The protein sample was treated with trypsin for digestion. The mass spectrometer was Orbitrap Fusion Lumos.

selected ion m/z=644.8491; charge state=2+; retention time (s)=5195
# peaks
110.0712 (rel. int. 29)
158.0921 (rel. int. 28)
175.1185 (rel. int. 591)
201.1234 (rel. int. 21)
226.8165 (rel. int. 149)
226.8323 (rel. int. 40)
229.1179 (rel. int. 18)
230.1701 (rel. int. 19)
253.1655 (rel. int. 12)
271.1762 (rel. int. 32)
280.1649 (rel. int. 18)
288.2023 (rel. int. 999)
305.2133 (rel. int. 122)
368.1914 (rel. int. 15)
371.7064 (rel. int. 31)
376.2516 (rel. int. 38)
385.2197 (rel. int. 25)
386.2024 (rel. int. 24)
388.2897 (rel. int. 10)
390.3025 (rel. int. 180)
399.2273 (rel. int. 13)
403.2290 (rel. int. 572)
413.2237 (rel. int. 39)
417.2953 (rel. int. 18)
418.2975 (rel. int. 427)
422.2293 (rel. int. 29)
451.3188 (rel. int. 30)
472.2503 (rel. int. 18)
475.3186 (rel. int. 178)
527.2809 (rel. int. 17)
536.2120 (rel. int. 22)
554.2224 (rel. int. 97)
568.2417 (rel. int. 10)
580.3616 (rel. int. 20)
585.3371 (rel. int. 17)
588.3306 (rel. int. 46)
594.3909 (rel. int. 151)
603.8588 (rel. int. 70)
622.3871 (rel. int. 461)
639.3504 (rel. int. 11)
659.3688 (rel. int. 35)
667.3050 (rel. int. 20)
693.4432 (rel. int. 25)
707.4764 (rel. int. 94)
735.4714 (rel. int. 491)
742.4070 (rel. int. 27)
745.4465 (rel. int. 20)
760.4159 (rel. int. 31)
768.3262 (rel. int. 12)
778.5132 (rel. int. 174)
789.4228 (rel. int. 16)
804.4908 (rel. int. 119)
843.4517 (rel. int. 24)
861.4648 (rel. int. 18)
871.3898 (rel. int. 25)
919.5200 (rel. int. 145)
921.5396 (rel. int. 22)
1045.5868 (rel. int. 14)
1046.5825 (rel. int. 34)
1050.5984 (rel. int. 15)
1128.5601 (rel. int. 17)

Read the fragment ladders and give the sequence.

The 2+ precursor at m/z 644.8491 corresponds to a neutral mass of 1287.684 Da.

The y series goes from the C-terminus, and its starting value is water plus a proton (19.018):
y1 175.1185: +156.1007 = R
y2 288.2023: +113.0838 = L/I
y3 403.2290: +115.0267 = D
y4 554.2224: +150.9934 = C(+47.98)
y5 667.3050: +113.0826 = L/I
y7 871.3898: +204.0848 = a gap (could be F + G, in either order)
What remains between the final y ion and the whole peptide (MH+)? 417.30 = L/I with the terminal +304.21

b ladder, read from the N-terminal end, beginning with a proton (1.007):
b1 418.2975: +417.2902 = L/I with the terminal +304.21
b2 475.3186: +57.0211 = G
b3 622.3871: +147.0685 = F
b4 735.4714: +113.0843 = L/I

matched_peptide = [+304.2071]-IGFLC[+47.9847]DIR; calculated_mass = 1287.682 Da. The mass differences alone cannot distinguish L from I.

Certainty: 90%
Marked peaks: y1 +R 175.12; y2 +I 288.20; y3 +D 403.23; y4 +C[+47.9847] 554.22; y5 +L 667.31; y7 +GF 871.39; b1 +[+304.2071]-I 418.30; b2 +G 475.32; b3 +F 622.39; b4 +L 735.47; y1-17 158.09; y2-17 271.18; y3-18 385.22; y3-17 386.20; y4-18 536.21; a1 390.30; a3 594.39; a4 707.48; DI-28 internal 201.12; DI internal 229.12; tag ion 305.21